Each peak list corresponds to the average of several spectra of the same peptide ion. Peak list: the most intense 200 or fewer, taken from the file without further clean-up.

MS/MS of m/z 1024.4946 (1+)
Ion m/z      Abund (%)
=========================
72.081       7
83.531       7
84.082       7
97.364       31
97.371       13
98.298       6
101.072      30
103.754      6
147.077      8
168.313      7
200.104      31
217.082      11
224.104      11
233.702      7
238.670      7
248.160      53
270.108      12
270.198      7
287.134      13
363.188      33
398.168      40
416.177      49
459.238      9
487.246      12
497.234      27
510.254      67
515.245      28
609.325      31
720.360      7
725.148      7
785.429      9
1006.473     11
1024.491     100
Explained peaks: 248.160 y2, 363.188 y3, 510.254 y4, 609.325 y5, 217.082 b2, 416.177 b4, 515.245 b5, 720.360 y6-NH3, 398.168 b4-H2O, 497.234 b5-H2O, 487.246 a5, 1006.473 precursor-H2O, 1024.491 precursor, 200.104 internal AQ, 287.134 internal SAQ, 72.081 imm V, 84.082 imm K-NH3, 101.072 imm Q
First choice: ESAQVFDTK, 0.99
Modified residues: none; Calculated mass: 1023.4873 Da; Share of listed intensity explained: 79%; Bond coverage: 5 of 8; Organism: Escherichia coli

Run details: The sample originates from Escherichia coli. The fragmentation method was HCD.